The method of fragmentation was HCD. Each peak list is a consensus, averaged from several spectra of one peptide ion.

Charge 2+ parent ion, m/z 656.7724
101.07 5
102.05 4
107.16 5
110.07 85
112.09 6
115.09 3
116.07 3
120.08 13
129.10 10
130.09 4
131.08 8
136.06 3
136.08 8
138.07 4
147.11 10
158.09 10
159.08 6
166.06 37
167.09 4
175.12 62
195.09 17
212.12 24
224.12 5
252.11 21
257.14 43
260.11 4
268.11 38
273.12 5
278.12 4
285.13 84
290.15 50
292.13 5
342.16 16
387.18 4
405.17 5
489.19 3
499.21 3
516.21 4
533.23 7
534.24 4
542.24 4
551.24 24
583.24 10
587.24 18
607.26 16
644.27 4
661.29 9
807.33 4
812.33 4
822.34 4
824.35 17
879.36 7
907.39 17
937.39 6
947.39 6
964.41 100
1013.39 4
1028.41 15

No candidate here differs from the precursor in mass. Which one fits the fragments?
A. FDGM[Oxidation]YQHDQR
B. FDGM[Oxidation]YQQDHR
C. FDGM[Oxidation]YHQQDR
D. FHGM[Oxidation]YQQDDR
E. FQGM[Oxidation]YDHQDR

D, peptide FHGM[Oxidation]YQQDDR.

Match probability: 99%
Peaks accounted for:
175.12,y1
290.15,y2
405.17,y3
533.23,y4
661.29,y5
824.35,y6
1028.41,y8
583.24,y9²⁺
285.13,b2
342.16,b3
489.19,b4
158.09,y1-NH3
273.12,y2-NH3
516.21,y4-NH3
644.27,y5-NH3
807.33,y6-NH3
907.39,y7-CH4SO
964.41,y8-CH4SO
551.24,y9-CH4SO²⁺
257.14,a2
167.09,internal HG-CO
195.09,internal HG
292.13,internal YQ
101.07,Imm-Q
110.07,Imm-H
112.09,Imm-R-NH3
120.08,Imm-F
136.08,Imm-Y
534.24,y4 isotope